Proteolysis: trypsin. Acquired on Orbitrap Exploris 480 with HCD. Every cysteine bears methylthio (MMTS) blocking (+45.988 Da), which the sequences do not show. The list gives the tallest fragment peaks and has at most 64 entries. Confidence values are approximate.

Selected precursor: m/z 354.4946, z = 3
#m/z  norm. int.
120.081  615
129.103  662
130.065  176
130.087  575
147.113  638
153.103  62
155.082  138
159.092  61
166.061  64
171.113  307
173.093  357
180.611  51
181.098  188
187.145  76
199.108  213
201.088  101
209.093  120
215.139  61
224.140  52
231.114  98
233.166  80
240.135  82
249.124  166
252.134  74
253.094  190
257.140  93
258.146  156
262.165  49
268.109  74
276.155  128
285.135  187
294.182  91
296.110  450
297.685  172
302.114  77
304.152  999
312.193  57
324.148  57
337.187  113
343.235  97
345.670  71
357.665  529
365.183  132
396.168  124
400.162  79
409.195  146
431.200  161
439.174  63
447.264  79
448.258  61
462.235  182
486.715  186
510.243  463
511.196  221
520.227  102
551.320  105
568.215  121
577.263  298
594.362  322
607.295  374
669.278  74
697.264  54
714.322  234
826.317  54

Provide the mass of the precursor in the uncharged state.
Neutral mass = 3 × (m/z − 1.00728) = 1060.462 Da.

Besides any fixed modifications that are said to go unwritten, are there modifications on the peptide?
No reportable modification.

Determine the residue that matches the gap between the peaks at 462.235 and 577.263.
Observed difference: 115.028. Matching residue: aspartate (D). Residue mass: 115.027.

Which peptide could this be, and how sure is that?
AEFHDWEK (prob. 99%)

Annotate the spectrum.
129.103	y1-H2O
147.113	y1
120.081	F immonium
130.087	y1-NH3
357.665	y5++
173.093	a2
577.263	y4
714.322	y5
486.715	y7-H2O++
462.235	y3
431.200	y6++
258.146	y2-H2O
276.155	y2
568.215	HDWE internal
201.088	b2
400.162	FHD internal
439.174	HDW internal
159.092	W immonium

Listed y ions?
y1, y2, y3, y4, y5 and y6.